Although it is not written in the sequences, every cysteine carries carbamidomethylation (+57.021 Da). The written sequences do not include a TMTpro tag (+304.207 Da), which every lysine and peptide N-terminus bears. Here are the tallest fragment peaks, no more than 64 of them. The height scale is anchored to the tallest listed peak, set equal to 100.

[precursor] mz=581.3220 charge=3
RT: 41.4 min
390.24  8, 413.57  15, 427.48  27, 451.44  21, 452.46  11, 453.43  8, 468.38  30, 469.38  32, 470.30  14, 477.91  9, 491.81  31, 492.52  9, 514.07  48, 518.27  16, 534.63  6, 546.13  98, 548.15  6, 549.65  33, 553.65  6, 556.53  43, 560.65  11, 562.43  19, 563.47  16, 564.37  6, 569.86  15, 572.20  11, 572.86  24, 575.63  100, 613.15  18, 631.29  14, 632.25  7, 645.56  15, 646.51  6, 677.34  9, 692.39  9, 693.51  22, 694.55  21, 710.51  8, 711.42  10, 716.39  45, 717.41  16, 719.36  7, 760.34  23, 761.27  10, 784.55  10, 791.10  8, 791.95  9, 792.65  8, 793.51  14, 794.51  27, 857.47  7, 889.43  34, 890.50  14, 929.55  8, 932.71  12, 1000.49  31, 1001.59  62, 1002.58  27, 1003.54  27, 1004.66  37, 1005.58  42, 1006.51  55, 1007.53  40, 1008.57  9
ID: LVGAAHEELQQSR (firm)
Modified residues: only the fixed ones
Elemental formula: C68[13C]7H125N21[15N]2O24
Monoisotopic mass: 1740.9443 Da
Matched intensity: 36%
Species: Homo sapiens
Cleavage: one end was not made by the enzyme
What each peak is: y4 at 518.27; y5 at 631.29; y6 at 760.34; y7 at 889.43; y8^2+ at 514.07; y9^2+ at 549.65; b4 at 645.56; b5 at 716.39; b6^2+ at 427.48; b7^2+ at 491.81; b8^2+ at 556.53; b12^2+ at 784.55; y3 or a1 at 390.24; p-H2O^3+ at 575.63; y5 M+1 at 632.25; b4 M+1 at 646.51; b5 M+1 at 717.41; y6 M+1 at 761.27; y7 M+1 at 890.50

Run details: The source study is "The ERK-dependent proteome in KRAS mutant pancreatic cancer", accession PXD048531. Organism(s): Homo sapiens. Proteins were proteolysed with trypsin. Acquired on Orbitrap Fusion Lumos with CID. The fragment scans are low resolution (about ±0.5 m/z).